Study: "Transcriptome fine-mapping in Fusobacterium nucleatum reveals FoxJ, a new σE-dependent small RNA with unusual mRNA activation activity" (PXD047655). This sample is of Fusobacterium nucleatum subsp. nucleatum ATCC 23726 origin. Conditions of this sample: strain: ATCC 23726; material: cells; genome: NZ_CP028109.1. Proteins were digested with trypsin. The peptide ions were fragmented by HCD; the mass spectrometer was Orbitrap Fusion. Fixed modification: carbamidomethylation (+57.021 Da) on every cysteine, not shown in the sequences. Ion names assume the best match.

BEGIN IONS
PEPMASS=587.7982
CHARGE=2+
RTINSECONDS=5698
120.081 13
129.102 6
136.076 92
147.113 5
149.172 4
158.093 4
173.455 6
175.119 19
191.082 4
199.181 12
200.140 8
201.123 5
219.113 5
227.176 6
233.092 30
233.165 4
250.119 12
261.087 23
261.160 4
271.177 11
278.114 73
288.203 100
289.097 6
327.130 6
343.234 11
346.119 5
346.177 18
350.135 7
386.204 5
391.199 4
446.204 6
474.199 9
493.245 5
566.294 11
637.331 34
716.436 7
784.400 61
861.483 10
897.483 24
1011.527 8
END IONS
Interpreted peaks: {"175.119": "y1", "288.203": "y2", "566.294": "y4", "637.331": "y5", "784.400": "y6", "897.483": "y7", "1011.527": "y8", "278.114": "b2", "391.199": "b3", "158.093": "y1-NH3", "271.177": "y2-NH3", "386.204": "y3-NH3", "261.087": "b2-NH3", "250.119": "a2", "219.113": "internal FA", "233.165": "internal IF-CO", "261.160": "internal IF", "350.135": "internal AYD", "120.081": "imm. F", "136.076": "imm. Y"}
Proposed sequence: YNIFAYDLR
Assignment confidence: confident, 99%
Alternatives: n/a
Modified residues: none
Elemental formula: C56H79N13O15
Mass error: -0.0 ppm
Bonds covered: 7 of 8
Source protein: Hydrolase, alpha/beta domain protein (HMPREF0397_0645, D5RBR0)
Protein positions: 53-61
Protein's organism: Fusobacterium nucleatum